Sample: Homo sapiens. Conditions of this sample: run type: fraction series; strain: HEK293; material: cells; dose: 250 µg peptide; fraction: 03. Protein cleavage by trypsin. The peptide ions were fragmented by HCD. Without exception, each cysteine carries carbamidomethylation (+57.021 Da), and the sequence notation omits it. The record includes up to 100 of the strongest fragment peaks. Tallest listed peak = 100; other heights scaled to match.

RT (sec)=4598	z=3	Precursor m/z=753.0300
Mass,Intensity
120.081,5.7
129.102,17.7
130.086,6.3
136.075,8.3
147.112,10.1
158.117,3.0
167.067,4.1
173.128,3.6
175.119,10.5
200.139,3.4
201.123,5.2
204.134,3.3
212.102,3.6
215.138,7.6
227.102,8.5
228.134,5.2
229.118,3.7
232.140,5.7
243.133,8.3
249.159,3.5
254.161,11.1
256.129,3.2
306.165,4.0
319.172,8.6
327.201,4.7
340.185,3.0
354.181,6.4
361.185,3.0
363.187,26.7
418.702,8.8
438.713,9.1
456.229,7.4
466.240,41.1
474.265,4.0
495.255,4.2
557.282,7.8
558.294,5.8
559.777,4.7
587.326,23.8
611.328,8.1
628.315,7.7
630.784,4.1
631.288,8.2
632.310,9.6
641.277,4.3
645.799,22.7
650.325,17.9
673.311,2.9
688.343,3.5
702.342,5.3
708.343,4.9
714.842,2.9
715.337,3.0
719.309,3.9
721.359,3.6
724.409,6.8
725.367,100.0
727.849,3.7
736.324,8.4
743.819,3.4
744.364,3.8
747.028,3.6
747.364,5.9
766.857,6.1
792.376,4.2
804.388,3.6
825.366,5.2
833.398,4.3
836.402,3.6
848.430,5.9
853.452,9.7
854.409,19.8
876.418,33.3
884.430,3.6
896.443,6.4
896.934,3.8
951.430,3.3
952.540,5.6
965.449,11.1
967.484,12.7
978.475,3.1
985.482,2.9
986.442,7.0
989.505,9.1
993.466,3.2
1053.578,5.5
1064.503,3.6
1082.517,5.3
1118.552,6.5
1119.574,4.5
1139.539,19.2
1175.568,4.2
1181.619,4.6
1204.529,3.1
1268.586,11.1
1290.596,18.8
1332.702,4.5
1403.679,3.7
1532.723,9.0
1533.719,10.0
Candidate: PRPDPSPEIEGDLQ(deam)PATHGSR - very high, 99%
Theoretical neutral mass: 2256.0771 Da | Precursor mass error: -3.9 ppm | Cleavages seen: 15 of 20 | Protein match: NADH dehydrogenase [ubiquinone] 1 alpha subcomplex subunit 8 (NDUFA8, P51970)
Peak assignments: 175.119 is y1, 201.123 is internal-DL-CO, 215.138 is internal-EI-CO, 227.102 is internal-PE, 229.118 is internal-DL, 243.133 is internal-EI, 254.161 is b2, 319.172 is y3, 340.185 is internal-PEI, 354.181 is y7-H2O^2, 363.187 is y7^2, 418.702 is y8-H2O^2, 438.713 is b8^2, 456.229 is y4, 466.240 is b4, 495.255 is b9^2, 557.282 is y5, 559.777 is b10^2, 628.315 is y6, 632.310 is b6-H2O, 641.277 is internal-PEIEGD, 645.799 is b12^2, 650.325 is b6, 702.342 is b13^2, 708.343 is y7-NH3, 725.367 is y7, 747.028 is prec-H2O^3, 747.364 is prec-H2O^3 13C, 766.857 is b14^2, 804.388 is y15^2, 836.402 is y8-H2O, 848.430 is a8, 854.409 is y8, 876.418 is b8, 967.484 is y9, 989.505 is b9, 993.466 is y19-H2O^2, 1064.503 is y10-H2O, 1082.517 is y10, 1118.552 is b10, 1139.539 is y11, 1175.568 is b11, 1268.586 is y12, 1290.596 is b12, 1403.679 is b13, 1532.723 is b14, 1533.719 is b14 13C